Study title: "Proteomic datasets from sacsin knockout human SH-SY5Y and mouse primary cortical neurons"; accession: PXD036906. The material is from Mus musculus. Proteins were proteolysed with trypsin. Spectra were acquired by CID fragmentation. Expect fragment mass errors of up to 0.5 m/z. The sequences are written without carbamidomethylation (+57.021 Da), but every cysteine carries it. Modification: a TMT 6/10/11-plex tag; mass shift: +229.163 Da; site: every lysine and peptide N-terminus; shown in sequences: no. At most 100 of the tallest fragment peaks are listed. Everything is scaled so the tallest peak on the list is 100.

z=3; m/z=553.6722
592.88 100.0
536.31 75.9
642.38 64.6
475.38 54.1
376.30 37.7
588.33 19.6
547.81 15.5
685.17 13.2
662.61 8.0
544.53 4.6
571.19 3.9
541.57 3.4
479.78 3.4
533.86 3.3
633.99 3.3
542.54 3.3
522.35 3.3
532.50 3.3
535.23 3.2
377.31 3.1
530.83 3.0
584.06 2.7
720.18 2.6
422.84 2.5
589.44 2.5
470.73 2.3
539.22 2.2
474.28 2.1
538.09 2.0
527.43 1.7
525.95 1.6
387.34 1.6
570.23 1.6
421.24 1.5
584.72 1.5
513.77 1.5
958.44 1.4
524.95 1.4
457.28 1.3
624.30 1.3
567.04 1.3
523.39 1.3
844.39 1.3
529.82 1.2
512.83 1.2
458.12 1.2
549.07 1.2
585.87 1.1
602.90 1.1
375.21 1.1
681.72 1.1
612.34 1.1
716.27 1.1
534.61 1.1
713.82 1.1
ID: NCLVGANLLVK, probability 99%
Chemical formula: C68[13C]8H133N17[15N]2O19S; Theoretical neutral mass: 1657.9955 Da; Precursor mass error: -0.4 ppm; Share of listed intensity explained: 79%; Backbone bonds with an ion: 5 of 10; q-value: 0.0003; Protein match: NT-3 growth factor receptor (Ntrk3, Q6VNS1); Residues: 684-694
Labelled peaks: 376.30 y_1; 475.38 y_2; 588.33 y_3; 422.84 b_6^2; 479.78 b_7^2; 536.31 b_8^2; 592.88 b_9^2; 642.38 b_10^2; 470.73 b_7-H2O^2; 547.81 prec-H2O^3; 377.31 y_1 iso1